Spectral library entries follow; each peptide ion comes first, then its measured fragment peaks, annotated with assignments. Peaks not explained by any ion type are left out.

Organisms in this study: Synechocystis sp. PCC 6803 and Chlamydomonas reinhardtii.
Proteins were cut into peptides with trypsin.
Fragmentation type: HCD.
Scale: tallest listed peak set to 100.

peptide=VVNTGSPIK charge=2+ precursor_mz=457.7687
129.102/15 = y(1)-H2O+
147.113/16 = y(1)+
171.149/100 = a(2)+
199.144/20 = b(2)+
214.118/6 = internal VN
357.248/26 = y(3)+
444.280/8 = y(4)+
501.301/14 = y(5)+
602.350/18 = y(6)+
698.380/13 = y(7)-H2O+
699.371/10 = y(7)-NH3+
716.389/68 = y(7)+
815.459/16 = y(8)+
Confidence: confident, 99%

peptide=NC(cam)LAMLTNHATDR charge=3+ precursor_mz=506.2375
275.080/43 = b(2)+
462.232/49 = y(4)+
464.236/45 = y(8)++
529.754/65 = y(9)++
565.272/88 = y(10)++
713.329/63 = y(6)+
814.379/100 = y(7)+
927.457/66 = y(8)+
Confidence: confident, 99%

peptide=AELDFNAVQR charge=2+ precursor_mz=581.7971
120.080/13 = Imm-F
173.092/50 = a(2)+
175.119/21 = y(1)+
201.087/81 = b(2)+
303.177/18 = y(2)+
402.246/12 = y(3)+
473.281/15 = y(4)+
587.324/60 = y(5)+
734.391/82 = y(6)+
849.418/100 = y(7)+
962.504/63 = y(8)+
Confidence: confident, 99%

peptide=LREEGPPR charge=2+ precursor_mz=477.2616
175.119/54 = y(1)+
253.165/75 = b(2)-NH3+
255.145/29 = y(2)-NH3+
270.193/30 = b(2)+
399.232/20 = b(3)+
426.245/82 = y(4)+
468.751/17 = parent-NH3++
511.249/18 = b(4)-NH3+
528.275/40 = b(4)+
555.287/20 = y(5)+
585.298/93 = b(5)+
684.330/100 = y(6)+
823.409/25 = y(7)-NH3+
Confidence: confident, 99%